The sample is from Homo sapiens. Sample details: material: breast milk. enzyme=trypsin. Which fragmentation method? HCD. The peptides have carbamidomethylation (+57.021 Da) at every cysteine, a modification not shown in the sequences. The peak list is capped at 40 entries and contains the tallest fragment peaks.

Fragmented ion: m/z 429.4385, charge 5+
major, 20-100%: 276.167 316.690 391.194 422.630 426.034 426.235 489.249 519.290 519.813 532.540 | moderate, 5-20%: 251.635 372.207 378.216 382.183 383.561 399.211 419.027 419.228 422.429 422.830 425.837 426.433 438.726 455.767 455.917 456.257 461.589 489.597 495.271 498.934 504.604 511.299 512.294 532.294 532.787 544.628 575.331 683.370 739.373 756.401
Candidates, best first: {"QRNILREKQTDEIKDTR": 0.99}
Formula: C88H155N31O31
Error: +2.6 ppm
Intensity explained: 73%
Protein: Alpha-S1-casein (CSN1S1, P47710)
Precursor neutral mass: 2142.156 Da
Order not fixed by the main ion series: Q1-N3, L5-E7, T16-R17
Explained peaks: {"y4-17^2": 251.635, "y2": 276.167, "y5^2": 316.690, "y6-18^2": 372.207, "b3-17": 382.183, "y3": 391.194, "b3": 399.211, "parent-18^5": 425.837, "parent-17^5": 426.034, "parent-17^5 isotope": 426.235, "parent-17^5 2nd isotope": 426.433, "y7^2": 438.726, "b7^2": 455.767, "b11^3": 461.589, "y8^2": 489.249, "b4-17": 495.271, "b12^3": 504.604, "b8-17^2": 511.299, "b4": 512.294, "y4": 519.290, "b8^2": 519.813, "y13^3": 544.628, "b9-17^2": 575.331, "b11-17^2": 683.370, "b12^2": 756.401}